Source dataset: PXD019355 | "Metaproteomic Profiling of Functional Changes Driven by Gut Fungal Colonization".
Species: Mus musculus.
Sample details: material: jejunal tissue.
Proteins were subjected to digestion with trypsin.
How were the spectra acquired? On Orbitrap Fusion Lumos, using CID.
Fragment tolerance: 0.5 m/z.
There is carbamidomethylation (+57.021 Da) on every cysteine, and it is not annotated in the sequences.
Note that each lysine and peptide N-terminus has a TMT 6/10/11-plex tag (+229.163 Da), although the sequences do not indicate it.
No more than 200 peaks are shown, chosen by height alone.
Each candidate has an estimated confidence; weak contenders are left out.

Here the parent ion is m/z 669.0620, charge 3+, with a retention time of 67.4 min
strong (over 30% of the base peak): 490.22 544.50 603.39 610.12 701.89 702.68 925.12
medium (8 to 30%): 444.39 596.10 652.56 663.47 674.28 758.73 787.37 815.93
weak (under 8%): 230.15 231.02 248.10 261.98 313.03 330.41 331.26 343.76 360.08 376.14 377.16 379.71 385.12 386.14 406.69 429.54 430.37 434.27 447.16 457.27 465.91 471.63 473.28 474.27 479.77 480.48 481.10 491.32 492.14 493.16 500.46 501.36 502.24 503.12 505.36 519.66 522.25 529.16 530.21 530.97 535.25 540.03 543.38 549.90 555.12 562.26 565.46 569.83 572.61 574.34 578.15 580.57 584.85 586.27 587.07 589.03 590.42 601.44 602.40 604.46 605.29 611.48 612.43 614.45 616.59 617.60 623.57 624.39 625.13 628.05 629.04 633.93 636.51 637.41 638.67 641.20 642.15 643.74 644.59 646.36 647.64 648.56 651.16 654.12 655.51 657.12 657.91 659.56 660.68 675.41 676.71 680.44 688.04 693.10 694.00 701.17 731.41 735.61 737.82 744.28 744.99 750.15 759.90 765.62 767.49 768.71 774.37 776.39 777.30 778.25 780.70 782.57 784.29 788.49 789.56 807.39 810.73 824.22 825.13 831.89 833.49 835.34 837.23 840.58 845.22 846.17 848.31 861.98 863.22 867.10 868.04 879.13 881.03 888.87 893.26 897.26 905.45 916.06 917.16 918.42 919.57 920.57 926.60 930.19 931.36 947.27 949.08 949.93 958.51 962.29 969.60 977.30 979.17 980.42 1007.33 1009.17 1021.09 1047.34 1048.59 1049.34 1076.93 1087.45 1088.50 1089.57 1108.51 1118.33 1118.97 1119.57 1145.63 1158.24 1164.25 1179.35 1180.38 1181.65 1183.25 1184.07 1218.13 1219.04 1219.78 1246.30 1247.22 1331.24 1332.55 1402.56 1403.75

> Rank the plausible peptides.
GKNEAEMLAINK
Probability correct: 99%

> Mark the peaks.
[(610.12, "b7^2+"), (701.89, "b9^2+"), (544.50, "b6^2+"), (490.22, "y2"), (603.39, "y3"), (758.73, "b10^2+"), (444.39, "b4^2+"), (815.93, "b11^2+"), (674.28, "y4"), (787.37, "y5"), (376.14, "y1"), (479.77, "b5^2+"), (604.46, "y3 isotope"), (918.42, "y6"), (491.32, "y2 isotope"), (788.49, "y5 isotope"), (1047.34, "y7"), (379.71, "b3^2+"), (377.16, "y1 isotope")]

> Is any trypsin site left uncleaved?
The missed-cleavage count is 1, with no cut after K2.

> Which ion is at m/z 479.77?
The peak at m/z 479.77 belongs to b5^2+, i.e. the first 5 residues (GKNEA), charge 2+.